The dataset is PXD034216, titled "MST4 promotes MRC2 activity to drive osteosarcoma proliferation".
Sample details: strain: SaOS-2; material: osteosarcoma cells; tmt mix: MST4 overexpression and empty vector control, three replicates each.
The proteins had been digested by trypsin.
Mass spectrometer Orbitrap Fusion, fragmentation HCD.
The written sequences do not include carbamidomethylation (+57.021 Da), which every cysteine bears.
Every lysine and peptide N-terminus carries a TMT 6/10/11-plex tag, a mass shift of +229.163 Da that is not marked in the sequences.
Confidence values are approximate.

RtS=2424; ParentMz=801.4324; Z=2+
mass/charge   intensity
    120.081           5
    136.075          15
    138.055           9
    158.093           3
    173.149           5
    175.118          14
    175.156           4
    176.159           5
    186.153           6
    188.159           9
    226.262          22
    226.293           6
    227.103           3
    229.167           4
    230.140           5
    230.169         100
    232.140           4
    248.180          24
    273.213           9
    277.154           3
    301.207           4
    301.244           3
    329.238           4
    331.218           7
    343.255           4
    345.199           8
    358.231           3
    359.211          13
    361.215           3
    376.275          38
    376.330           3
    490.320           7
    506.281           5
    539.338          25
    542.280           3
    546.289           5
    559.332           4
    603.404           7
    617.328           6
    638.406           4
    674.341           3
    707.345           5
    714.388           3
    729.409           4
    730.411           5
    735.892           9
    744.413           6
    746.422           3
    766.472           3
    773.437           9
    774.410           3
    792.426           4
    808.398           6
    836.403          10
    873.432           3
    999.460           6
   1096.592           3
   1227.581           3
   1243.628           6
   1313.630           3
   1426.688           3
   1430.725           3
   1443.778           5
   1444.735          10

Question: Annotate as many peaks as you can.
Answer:
y1 +K	376.275
y2 +N	490.320
y3 +L	603.404
y4 +Y	766.472
y7 +SNE	1096.592
y8 +F	1243.628
b1 +E	359.211
b2 +F	506.281
b4 +SN	707.345
b5 +E	836.403
b6 +Y	999.460
a1	331.218
precursor-H2O 2+	792.426
imm(F)	120.081
imm(Y)	136.075
whole tag	230.169

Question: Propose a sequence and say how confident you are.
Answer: EFSNEYLNK
Probability correct: 99%